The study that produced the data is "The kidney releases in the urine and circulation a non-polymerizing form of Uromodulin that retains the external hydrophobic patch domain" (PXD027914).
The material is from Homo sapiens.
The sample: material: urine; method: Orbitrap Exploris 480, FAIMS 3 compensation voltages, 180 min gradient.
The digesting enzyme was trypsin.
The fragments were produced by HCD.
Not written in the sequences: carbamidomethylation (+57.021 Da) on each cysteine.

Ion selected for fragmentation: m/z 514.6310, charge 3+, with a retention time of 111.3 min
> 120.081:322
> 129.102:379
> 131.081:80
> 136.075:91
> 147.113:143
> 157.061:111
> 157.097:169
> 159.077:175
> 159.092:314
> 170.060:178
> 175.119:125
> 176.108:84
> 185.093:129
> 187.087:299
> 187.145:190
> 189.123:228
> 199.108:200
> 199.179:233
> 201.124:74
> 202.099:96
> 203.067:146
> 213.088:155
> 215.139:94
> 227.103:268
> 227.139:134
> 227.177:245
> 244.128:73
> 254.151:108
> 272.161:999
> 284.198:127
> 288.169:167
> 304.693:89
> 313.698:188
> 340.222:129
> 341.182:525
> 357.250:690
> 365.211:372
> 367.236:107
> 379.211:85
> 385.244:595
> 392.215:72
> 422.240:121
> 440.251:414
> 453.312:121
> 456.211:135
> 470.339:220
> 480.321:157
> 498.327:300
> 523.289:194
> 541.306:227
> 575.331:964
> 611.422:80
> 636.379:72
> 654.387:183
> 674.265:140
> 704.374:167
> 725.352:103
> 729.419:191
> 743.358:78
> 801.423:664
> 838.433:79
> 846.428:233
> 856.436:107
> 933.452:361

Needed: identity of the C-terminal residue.
Residue: glycine (G).

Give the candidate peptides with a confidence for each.
TGLLLLSDPDKVTIG (99%)

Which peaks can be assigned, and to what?
a2 (131.08) | b2 (159.08) | y2 (189.12) | b3-H2O (254.15) | b3 (272.16) | internal-GLL (284.20) | internal-PDK (341.18) | a4 (357.25) | y7^2 (365.21) | b4-H2O (367.24) | b4 (385.24) | internal-PDKV (440.25) | internal-DPDK (456.21) | b5-H2O (480.32) | b5 (498.33) | b6 (611.42) | internal-PDKVTI (654.39) | y7 (729.42)

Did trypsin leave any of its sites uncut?
No cut occurred after K11, so the count is 1.

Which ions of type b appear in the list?
b2, b3, b4, b5 and b6.

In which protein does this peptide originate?
Inter-alpha-trypsin inhibitor heavy chain H4 (ITIH4, Q14624), residues 832 to 846.